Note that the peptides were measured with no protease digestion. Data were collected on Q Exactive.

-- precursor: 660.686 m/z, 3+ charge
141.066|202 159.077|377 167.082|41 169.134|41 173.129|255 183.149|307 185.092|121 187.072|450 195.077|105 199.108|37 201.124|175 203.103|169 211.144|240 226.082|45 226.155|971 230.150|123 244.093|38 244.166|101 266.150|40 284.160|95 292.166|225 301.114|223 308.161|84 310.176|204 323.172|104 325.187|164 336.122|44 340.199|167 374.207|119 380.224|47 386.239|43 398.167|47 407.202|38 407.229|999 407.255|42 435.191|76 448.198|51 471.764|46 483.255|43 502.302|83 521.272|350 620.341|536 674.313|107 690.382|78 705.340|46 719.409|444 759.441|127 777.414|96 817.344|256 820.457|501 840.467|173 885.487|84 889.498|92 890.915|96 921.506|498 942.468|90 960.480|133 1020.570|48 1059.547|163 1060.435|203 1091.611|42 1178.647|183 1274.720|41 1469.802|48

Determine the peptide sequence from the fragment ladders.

The precursor sits at m/z 660.686 with charge 3+, so the neutral mass is 1979.036 Da.

With water plus a proton (19.018) as the starting point, the y ladder from the C-terminus reads:
y2 310.176: +291.158 = perhaps K + Y (order unknown)
y3 407.229: +97.053 = P
y4 521.272: +114.043 = N
y5 620.341: +99.069 = V
y6 719.409: +99.068 = V
y7 820.457: +101.048 = T
y8 921.506: +101.049 = T
y9 1020.570: +99.064 = V
y10 1091.611: +71.041 = A
y11 1178.647: +87.036 = S
y13 1469.802: +291.155 = perhaps K + Y (order unknown)
From the end of the y ladder to the whole peptide (MH+): 510.24 = a gap, not read here

In the b series, reading runs from the N-terminus and begins at a proton (1.007):
b(n) 187.072: +186.065 = perhaps W, or A + D, or E + G (order unknown)
b(n) 301.114: +114.042 = N
b(n) 398.167: +97.053 = P
b(n) 674.313: +276.146 = perhaps L/I + Y (order unknown)
b(n) 960.480: +286.167 = a gap, not read here
b(n) 1059.547: +99.067 = V

Given the precursor mass, the b ion at 398.167 and the y ion at 1469.802 break bonds that are 113.08 apart: L/I
Given the precursor mass, the b ion at 674.313 and the y ion at 1469.802 break bonds that are 163.06 apart: Y
Given the precursor mass, the b ion at 674.313 and the y ion at 1178.647 break bonds that are 128.09 apart: K

Putting the steps together: [186.065 Da]NPLYKSAVTTVVNP[291.158 Da]. This is not a full sequence. Read L as L or I.

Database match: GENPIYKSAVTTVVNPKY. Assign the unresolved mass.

GE weighs 186.064, for the gap of 186.065.
KY weighs 291.158, for the gap of 291.158.
The peptide's calculated mass is 1979.036 Da.

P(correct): 0.99
Identified fragments: 310.176 (y2 +KY); 407.229 (y3 +P); 521.272 (y4 +N); 620.341 (y5 +V); 719.409 (y6 +V); 820.457 (y7 +T); 921.506 (y8 +T); 1020.570 (y9 +V); 1091.611 (y10 +A); 1178.647 (y11 +S); 1469.802 (y13 +YK); 840.467 (y15++ +PI); 187.072 (b2 +GE); 301.114 (b3 +N); 398.167 (b4 +P); 674.313 (b6 +IY); 960.480 (b9 +KSA); 1059.547 (b10 +V); 292.166 (y2-H2O); 942.468 (b9-H2O); 159.077 (a2); 173.129 (int VT-CO); 183.149 (int PI-CO); 185.092 (int TT-H2O); 201.124 (int VT); 203.103 (int TT); 211.144 (int PI); 226.082 (int EN-H2O); 226.155 (int PK); 244.093 (int EN); 325.187 (int NPI); 340.199 (int NPK); 374.207 (int PIY); 386.239 (int KSAV); 502.302 (int PIYK)